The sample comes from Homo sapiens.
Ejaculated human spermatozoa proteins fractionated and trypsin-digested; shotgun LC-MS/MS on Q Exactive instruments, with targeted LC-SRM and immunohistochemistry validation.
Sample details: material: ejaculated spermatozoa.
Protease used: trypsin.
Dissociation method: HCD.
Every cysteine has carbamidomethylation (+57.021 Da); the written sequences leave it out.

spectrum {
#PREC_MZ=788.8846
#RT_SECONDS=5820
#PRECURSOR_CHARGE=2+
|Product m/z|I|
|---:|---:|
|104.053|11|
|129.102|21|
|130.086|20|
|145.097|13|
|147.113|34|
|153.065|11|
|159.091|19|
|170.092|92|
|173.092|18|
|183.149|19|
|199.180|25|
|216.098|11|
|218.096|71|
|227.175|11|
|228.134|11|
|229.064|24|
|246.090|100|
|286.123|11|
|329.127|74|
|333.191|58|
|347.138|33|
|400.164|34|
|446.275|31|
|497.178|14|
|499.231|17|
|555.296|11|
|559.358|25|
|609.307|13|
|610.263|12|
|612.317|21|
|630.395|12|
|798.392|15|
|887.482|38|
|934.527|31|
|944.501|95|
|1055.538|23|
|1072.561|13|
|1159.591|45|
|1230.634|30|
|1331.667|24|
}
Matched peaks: 104.05: imm. M, 129.10: y1-H2O, 130.09: y1-NH3, 145.10: int TA-CO, 147.11: y1, 159.09: imm. W, 173.09: int TA, 199.18: int LL-CO, 216.10: int SQ, 218.10: a2, 227.18: int LL, 229.06: b2-NH3, 246.09: b2, 329.13: b3-H2O, 333.19: y2, 347.14: b3, 400.16: b4-H2O, 446.28: y3, 555.30: int PCALL, 559.36: y4, 630.40: y5, 887.48: y7, 944.50: y8, 1055.54: y9-NH3, 1072.56: y9, 1159.59: y10, 1230.63: y11, 1331.67: y12
Peptide candidates: {"NMTASQGPCALLWK": "99%"}
Molecular formula: C68H109N19O20S2 | Matched intensity: 78% | Cleavages seen: 11 of 13 | Protein's organism: Homo sapiens | Order not fixed by the main ion series: N1-M2, P8-C9